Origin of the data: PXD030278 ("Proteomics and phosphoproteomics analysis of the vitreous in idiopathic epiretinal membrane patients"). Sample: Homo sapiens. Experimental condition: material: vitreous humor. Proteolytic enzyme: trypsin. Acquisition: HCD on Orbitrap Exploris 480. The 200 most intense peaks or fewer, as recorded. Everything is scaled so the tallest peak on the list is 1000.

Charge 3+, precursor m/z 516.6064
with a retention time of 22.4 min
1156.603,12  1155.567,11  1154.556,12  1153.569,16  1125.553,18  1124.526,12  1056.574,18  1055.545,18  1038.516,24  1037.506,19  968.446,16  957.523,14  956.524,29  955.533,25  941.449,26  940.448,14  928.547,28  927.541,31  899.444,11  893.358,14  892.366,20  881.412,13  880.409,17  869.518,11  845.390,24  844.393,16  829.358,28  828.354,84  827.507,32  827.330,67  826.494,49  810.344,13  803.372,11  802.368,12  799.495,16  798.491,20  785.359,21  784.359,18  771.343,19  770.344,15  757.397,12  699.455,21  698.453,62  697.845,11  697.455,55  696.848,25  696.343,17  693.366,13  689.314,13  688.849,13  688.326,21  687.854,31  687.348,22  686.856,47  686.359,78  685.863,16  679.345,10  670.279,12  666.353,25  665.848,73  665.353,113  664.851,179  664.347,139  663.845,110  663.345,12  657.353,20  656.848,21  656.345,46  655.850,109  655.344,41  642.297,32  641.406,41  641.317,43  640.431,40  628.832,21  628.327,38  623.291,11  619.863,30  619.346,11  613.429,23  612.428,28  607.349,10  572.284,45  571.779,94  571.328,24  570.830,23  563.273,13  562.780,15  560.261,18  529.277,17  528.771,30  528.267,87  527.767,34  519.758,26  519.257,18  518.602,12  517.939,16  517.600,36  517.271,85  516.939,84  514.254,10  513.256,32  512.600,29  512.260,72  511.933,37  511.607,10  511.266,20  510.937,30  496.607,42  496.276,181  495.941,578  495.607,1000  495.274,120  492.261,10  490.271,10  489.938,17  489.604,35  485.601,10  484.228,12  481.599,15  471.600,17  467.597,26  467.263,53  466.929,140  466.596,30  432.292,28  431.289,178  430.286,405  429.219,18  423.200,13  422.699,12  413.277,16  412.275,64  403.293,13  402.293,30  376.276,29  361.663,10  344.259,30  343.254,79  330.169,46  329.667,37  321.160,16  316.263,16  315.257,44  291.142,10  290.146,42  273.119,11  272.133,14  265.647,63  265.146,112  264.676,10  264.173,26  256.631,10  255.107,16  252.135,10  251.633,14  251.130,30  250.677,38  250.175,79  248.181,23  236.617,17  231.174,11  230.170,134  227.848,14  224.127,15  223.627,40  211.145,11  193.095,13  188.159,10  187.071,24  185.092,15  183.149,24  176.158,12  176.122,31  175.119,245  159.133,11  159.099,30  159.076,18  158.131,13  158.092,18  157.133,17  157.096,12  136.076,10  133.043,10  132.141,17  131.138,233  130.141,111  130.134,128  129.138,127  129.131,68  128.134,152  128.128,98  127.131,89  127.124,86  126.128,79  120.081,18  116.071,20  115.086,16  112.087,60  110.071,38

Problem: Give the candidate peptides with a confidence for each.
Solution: [TMT6plex]-LSPLGEEM[Oxidation]RDR (0.99)

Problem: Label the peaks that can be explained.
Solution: 430.29 is b2 | 175.12 is y1 | 131.14 is reporter | 431.29 is b2+i | 128.13 is reporter | 230.17 is cleaved tag | 130.13 is reporter | 129.14 is reporter | 495.27 is prec-CH4SO(3+) | 130.14 is reporter | 128.13 is reporter | 127.13 is reporter | 127.12 is reporter | 126.13 is reporter | 343.25 is b1 | 129.13 is reporter | 412.28 is b2-H2O | 112.09 is R-NH3 immonium | 826.49 is b6 | 315.26 is a1 | 290.15 is y2 | 223.63 is y3(2+) | 329.67 is y5-CH4SO(2+) | 687.85 is b10(2+)+i | 176.12 is y1+i | 344.26 is b1+i | 402.29 is a2 | 432.29 is b2+2i | 955.53 is b7 | 687.35 is b10(2+) | 798.49 is a6 | 158.09 is y1-NH3 | 429.22 is y3-NH3 | 132.14 is reporter+i | 844.39 is y7-CH4SO | 316.26 is a1+i | 413.28 is b2-H2O+i | 799.50 is a6+i | 224.13 is y3(2+)+i | 272.13 is y2-H2O | 403.29 is a2+i | 273.12 is y2-NH3 | 231.17 is cleaved tag+i | 361.66 is y5(2+)

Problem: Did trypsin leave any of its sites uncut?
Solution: The chain stayed uncut after R9, which makes 1.

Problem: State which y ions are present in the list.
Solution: y1, y2, y3 and y5.

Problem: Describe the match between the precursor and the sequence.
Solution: -0.2 ppm, based on a calculated m/z of 516.6065.